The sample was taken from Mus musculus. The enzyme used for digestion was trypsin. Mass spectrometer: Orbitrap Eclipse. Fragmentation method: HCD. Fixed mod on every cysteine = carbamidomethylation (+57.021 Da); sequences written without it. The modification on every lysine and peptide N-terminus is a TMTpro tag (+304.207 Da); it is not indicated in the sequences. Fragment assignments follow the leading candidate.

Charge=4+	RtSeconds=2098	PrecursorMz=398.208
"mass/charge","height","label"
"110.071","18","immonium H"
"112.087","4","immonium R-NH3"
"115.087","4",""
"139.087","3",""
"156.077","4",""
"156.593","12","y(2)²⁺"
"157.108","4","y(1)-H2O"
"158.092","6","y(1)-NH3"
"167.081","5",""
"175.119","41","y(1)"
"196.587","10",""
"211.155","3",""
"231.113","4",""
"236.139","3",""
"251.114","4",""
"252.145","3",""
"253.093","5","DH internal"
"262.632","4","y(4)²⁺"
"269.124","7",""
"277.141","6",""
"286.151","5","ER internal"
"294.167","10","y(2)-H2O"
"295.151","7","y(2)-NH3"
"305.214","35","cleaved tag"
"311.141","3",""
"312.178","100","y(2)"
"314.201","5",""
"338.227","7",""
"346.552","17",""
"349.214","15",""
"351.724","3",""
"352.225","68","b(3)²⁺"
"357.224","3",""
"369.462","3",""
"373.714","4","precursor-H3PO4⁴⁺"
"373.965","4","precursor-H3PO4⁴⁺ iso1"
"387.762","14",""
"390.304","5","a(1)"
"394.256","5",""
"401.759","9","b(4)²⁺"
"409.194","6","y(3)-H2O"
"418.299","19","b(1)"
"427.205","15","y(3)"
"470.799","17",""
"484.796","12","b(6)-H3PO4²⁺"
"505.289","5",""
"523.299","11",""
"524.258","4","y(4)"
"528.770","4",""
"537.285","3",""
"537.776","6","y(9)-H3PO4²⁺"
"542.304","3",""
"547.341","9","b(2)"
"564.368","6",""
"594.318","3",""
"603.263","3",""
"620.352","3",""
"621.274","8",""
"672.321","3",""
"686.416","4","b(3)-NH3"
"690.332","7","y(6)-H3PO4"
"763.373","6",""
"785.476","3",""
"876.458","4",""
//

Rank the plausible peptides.
1) LERVPS[Phospho]PDHR: firm, 99%

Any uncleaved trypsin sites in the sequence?
Yes, 1; the enzyme did not cut after R3.

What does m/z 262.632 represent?
For m/z 262.632, the assignment is y(4)²⁺: the last 4 residues (PDHR), charge 2+.

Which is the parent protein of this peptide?
Pre-mRNA-splicing factor 38A (Prpf38a, Q4FK66), residues 204 to 213.

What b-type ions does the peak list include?
b1, b2, b3 and b4.